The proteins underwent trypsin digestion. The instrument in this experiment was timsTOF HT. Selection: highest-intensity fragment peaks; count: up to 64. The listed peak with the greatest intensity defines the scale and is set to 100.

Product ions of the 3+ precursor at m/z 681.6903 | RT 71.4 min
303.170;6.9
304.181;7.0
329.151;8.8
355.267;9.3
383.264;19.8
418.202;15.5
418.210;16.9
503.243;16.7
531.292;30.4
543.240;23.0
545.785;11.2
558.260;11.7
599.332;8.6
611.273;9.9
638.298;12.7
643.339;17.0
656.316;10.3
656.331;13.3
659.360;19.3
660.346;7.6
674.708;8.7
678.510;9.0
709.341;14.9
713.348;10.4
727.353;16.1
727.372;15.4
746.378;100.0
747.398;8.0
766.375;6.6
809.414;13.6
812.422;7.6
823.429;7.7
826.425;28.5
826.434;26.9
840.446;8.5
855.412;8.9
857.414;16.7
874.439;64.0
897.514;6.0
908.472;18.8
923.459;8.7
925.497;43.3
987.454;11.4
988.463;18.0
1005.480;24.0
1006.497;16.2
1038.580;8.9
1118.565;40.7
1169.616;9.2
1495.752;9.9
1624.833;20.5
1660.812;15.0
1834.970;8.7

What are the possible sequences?
VVAIVDNDVIMQSQLDQR [high]

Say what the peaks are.
y6 = 746.378, y7 = 874.439, b9 = 925.497, y9 = 1118.565, y4 = 531.292, b8 = 826.434, y8 = 1005.480, b4 = 383.264, y5 = 659.360, b9-NH3 = 908.472, y8-NH3 = 988.463, y8++ = 503.243, y7-NH3 = 857.414, y3 = 418.202, y14 = 1660.812, b8-NH3 = 809.414, y8-H2O = 987.454, b14-NH3 = 1495.752, b11 = 1169.616, b10 = 1038.580

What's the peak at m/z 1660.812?
At m/z 1660.812: y14, corresponding to the last 14 residues (VDNDVIMQSQLDQR), charge 1+.